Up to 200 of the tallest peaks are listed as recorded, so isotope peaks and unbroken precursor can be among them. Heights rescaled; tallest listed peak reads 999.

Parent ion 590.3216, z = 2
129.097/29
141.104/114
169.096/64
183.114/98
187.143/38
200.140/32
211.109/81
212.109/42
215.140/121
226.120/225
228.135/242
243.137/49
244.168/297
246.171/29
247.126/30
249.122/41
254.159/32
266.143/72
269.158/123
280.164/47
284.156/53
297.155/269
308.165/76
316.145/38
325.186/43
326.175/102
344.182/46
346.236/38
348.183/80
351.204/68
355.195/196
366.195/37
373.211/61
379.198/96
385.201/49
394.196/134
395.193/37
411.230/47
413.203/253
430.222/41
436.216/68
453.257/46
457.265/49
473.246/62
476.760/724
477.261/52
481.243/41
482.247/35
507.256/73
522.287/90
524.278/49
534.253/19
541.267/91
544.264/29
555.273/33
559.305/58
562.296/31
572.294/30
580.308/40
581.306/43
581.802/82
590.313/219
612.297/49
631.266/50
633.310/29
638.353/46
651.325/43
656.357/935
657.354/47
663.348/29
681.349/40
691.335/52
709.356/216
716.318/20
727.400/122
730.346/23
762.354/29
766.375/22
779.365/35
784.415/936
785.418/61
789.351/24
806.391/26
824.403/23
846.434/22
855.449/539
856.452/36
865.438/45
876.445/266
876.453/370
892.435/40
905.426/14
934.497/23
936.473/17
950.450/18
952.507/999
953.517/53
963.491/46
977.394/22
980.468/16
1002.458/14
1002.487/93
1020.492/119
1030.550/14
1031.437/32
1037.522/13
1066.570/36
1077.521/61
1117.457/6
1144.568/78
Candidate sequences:
* LNPAGAPSVEPK	99%
Molecular formula: C52H86N14O17; Calculated mass: 1178.6295 Da; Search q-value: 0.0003; Precursor neutral mass: 1178.629 Da
Peak annotations:
952.507: y10
784.415: y8
656.357: y6
476.760: y10++
855.449: y9
244.168: y2
297.155: int. PAGA
413.203: int. PSVE
228.135: b2
226.120: int. PAG
355.195: y3-H2O
727.400: y7
379.198: b4-NH3
581.802: prec-NH3++
211.109: b2-NH3
308.165: b3-NH3
507.256: b6-NH3
436.216: b5-NH3
169.096: int. PA
785.418: y8 M+1
373.211: y3
559.305: y5
953.517: y10 M+1
477.261: y10++ M+1
691.335: b8-NH3
524.278: b6
638.353: y6-H2O
325.186: b3
581.306: prec-H2O++
1066.570: y11
856.452: y9 M+1
200.140: a2
934.497: y10-H2O
936.473: b10

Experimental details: Sample details: organism: marine sediment microbial community; material: marine sediment proteome. The peptides come from proteins digested with trypsin. Mass spectrometer used: TripleTOF 5600.